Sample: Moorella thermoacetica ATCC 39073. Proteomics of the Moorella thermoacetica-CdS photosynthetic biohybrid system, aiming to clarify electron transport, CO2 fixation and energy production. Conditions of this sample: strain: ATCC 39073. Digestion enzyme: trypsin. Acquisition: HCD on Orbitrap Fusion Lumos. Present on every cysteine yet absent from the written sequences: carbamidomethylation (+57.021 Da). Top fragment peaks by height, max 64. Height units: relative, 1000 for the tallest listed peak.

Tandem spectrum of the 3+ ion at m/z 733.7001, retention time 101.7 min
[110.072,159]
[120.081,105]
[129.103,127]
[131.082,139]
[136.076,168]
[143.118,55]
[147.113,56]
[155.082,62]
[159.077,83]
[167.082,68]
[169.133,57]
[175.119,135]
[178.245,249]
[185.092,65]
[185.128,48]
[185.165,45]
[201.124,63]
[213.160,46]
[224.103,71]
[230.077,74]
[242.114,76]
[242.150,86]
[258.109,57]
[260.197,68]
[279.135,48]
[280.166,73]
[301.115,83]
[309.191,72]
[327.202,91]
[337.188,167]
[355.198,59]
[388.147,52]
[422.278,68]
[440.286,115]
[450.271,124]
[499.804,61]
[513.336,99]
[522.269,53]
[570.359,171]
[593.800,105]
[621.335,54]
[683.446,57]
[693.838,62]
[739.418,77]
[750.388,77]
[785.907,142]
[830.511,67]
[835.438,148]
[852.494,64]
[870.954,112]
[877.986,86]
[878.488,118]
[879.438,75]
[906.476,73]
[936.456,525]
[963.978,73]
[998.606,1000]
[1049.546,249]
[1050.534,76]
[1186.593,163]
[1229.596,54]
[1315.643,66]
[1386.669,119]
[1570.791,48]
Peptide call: SANDAAVAIAEHIGGSVENFAR, firm
Theoretical neutral mass: 2198.0716 Da
Intensity explained: 41%
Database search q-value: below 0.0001
Assigned peaks: y9 at 936.456, y10 at 1049.546, y11 at 1186.593, immonium H at 110.072, y16^2+ at 835.438, y15^2+ at 785.907, a2 at 131.082, y1 at 175.119, y13 at 1386.669, y17^2+ at 870.954, y11^2+ at 593.800, immonium F at 120.081, internal-AAV at 242.150, internal-AND at 301.115, b2 at 159.077, y14^2+ at 750.388, y8 at 879.438, y19^2+ at 963.978, y18^2+ at 906.476, y12 at 1315.643, y13^2+ at 693.838, internal-DAA at 258.109, b4 at 388.147, y15 at 1570.791